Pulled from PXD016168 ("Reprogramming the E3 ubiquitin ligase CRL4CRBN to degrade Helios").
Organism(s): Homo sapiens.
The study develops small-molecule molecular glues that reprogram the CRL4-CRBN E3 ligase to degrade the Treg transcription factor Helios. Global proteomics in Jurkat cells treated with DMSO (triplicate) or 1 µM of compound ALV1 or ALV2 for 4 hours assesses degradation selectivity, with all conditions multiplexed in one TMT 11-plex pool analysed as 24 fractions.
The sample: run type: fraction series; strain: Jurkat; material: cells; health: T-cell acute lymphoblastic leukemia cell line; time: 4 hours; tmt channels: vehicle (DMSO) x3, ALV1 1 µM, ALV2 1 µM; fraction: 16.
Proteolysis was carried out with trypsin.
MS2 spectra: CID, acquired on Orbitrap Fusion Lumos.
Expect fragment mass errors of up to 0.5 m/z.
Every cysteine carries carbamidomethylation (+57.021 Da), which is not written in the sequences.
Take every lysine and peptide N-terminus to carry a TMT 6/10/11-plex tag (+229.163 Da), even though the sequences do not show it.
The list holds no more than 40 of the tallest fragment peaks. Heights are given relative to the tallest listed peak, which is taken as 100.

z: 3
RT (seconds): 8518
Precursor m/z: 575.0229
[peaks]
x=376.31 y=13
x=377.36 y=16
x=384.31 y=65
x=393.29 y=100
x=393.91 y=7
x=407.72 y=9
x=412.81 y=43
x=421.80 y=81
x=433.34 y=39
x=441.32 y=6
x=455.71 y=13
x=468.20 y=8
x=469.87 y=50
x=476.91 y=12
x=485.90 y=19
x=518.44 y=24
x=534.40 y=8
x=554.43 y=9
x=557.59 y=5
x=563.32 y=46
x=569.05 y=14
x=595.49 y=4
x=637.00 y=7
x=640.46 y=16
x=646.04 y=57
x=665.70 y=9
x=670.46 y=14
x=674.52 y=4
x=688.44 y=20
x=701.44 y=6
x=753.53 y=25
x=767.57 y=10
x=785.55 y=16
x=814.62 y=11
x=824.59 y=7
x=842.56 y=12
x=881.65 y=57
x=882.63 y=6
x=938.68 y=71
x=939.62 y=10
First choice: PLSLIQGPPGTGK
Conf.: firm
Molecular formula: C73[13C]8H137N17[15N]2O21; Calculated monoisotopic mass: 1722.0446 Da; Explained intensity: 73%; Cleavages seen: 8 of 12; Organism: Homo sapiens
Annotated peaks: 393.29 = y6++, 421.80 = y7++, 938.68 = b7+, 881.65 = b6+, 646.04 = b11++, 469.87 = b7++, 433.34 = y2+, 753.53 = b5+, 518.44 = b8++, 688.44 = y5+, 485.90 = y8++, 640.46 = b4+, 785.55 = y6+, 569.05 = precursor-H2O+++, 670.46 = y5-H2O+, 376.31 = y1+, 476.91 = y8-H2O++, 842.56 = y7+, 939.62 = b7+ iso1, 534.40 = y3+, 637.00 = b11-H2O++, 824.59 = y7-H2O+, 882.63 = b6+ iso1, 441.32 = b6++, 595.49 = b10++, 674.52 = b12++